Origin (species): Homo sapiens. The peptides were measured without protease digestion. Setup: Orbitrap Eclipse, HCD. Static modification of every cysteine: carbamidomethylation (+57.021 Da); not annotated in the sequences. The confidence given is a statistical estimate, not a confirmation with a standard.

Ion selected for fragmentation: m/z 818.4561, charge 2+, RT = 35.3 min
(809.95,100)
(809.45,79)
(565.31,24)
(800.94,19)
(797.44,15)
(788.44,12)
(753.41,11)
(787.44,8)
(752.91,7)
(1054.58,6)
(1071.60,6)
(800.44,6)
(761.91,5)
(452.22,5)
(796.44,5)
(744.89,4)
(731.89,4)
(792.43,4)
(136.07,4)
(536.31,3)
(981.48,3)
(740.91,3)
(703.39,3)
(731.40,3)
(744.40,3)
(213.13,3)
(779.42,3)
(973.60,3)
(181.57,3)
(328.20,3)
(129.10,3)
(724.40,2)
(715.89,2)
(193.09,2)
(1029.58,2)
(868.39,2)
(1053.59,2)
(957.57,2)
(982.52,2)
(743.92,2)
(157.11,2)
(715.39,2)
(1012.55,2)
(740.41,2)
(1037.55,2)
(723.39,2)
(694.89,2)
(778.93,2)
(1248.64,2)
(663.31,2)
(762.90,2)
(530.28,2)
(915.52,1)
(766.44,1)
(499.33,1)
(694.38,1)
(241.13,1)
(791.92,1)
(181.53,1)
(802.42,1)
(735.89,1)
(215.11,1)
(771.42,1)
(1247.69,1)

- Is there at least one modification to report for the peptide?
  Modifications to report: none.

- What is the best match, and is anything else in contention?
  RTLKRLGMDGYRGI
ID confidence: high, 99%

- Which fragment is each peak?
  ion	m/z
prec-NH3²⁺	809.95
prec-H2O²⁺	809.45
y(5)	565.31
b(13)²⁺+i	753.41
b(13)²⁺	752.91
b(9)-NH3	1054.58
b(9)	1071.60
y(13)-NH3²⁺	731.89
imm(Y)	136.07
b(9)²⁺	536.31
y(9)	981.48
y(13)-H2O²⁺	731.40
b(13)-NH3²⁺	744.40
y(3)-NH3	328.20
b(12)²⁺	724.40
b(12)-NH3²⁺	715.89
y(8)	868.39
b(9)-H2O	1053.59
b(12)-H2O²⁺	715.39
y(13)²⁺	740.41
y(11)-NH3	1248.64
y(6)-NH3	663.31
b(4)	499.33
b(2)-NH3	241.13

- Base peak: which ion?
  You are looking at prec-NH3²⁺ at m/z 809.95, which corresponds to the whole peptide after loss of ammonia.